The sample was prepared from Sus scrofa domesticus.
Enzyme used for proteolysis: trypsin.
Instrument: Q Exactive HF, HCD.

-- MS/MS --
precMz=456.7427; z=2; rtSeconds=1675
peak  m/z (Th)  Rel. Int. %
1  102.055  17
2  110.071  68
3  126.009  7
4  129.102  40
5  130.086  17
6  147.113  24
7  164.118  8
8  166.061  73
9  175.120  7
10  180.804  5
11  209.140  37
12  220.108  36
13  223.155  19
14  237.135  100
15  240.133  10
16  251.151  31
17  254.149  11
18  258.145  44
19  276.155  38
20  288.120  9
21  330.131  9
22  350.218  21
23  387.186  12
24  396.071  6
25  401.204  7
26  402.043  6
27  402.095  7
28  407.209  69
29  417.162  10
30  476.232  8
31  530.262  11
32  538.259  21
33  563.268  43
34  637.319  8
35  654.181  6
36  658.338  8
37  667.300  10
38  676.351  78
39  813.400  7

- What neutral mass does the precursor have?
  Evaluating 2 × (m/z − 1.00728) gives 911.471 Da.

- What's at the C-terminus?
  Lysine, i.e. K.

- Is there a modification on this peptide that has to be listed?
  No, none.

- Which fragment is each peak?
  y1: 147.113
y2: 276.155
y4: 476.232
y5: 563.268
y6: 676.351
y7^2+: 407.209
b2: 237.135
b3: 350.218
y1-H2O: 129.102
y1-NH3: 130.086
y2-H2O: 258.145
y3-H2O: 387.186
y6-H2O: 658.338
a2: 209.140
int HL-CO: 223.155
int HL: 251.151
int SAE: 288.120
int AEE: 330.131
int LSAE: 401.204
int SAEE: 417.162
immonium E: 102.055
immonium H: 110.071

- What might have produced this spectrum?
  VHLSAEEK
Conf.: high

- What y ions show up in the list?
  y1, y2, y4, y5, y6 and y7.

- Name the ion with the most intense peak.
  For m/z 237.135, the assignment is b2: the first 2 residues (VH), charge 1+.

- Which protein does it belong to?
  Hemoglobin subunit beta (HBB, P02067), residues 2 to 9 (shared; other genes: 9).